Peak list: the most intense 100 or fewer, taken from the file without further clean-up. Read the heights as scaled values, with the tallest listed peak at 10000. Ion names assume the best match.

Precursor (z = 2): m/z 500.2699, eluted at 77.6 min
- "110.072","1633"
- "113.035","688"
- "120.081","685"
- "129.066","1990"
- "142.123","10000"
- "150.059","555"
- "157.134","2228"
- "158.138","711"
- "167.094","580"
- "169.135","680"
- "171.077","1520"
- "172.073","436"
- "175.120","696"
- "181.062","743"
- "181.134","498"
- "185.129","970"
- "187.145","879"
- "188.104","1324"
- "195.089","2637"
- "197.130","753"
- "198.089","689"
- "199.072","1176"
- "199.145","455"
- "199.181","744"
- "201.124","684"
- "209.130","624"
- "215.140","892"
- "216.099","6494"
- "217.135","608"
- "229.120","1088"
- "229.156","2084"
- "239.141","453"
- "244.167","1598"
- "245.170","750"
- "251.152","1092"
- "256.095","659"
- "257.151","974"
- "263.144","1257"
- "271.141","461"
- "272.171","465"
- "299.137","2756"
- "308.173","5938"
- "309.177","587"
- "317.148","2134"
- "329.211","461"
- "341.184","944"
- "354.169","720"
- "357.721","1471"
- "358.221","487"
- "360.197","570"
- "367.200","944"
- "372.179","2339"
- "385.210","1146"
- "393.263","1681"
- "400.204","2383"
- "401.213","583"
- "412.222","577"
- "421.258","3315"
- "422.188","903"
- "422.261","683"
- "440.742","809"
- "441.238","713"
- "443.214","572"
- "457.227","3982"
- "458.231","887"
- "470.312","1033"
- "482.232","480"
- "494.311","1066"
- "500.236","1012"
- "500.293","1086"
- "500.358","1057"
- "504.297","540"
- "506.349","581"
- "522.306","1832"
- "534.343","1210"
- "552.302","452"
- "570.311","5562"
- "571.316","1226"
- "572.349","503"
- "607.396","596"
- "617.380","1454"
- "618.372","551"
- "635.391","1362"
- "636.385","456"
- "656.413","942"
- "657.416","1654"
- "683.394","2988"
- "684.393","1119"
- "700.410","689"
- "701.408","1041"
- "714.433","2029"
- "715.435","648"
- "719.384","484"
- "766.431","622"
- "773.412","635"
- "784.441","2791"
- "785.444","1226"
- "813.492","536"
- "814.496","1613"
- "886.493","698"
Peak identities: 150.059 y1+ | 263.144 y2+ | 400.204 y3+ | 457.227 y4+ | 570.311 y5+ | 683.394 y6+ | 784.441 y7+ | 216.099 b2+ | 317.148 b3+ | 766.431 y7-H2O+ | 440.742 y8-H2O++ | 441.238 y8-NH3++ | 198.089 b2-H2O+ | 199.072 b2-NH3+ | 299.137 b3-H2O+ | 412.222 b4-H2O+ | 719.384 b7-H2O+ | 360.197 b7-H2O++ | 188.104 a2+ | 308.173 internal LGH | 421.258 internal LLGH | 110.072 H immonium | 309.177 internal LGH 13C | 422.261 internal LLGH 13C | 458.231 y4+ 13C | 571.316 y5+ 13C | 684.393 y6+ 13C | 785.444 y7+ 13C
Peptide candidates:
* TNTLLGHLM	99%
PTMs: none
Calculated monoisotopic mass: 998.5219 Da
Error: +3.3 ppm
Matched intensity: 41%
From protein: Laminin subunit alpha-5 (LAMA5, O15230)
Species: Homo sapiens
Measured neutral mass: 998.525 Da
Termini: one end was not made by the enzyme

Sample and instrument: Material from Homo sapiens was analysed. Sample conditions: material: decellularized lung tissue. The peptides come from proteins digested with trypsin. These are HCD spectra acquired on Orbitrap Fusion Lumos.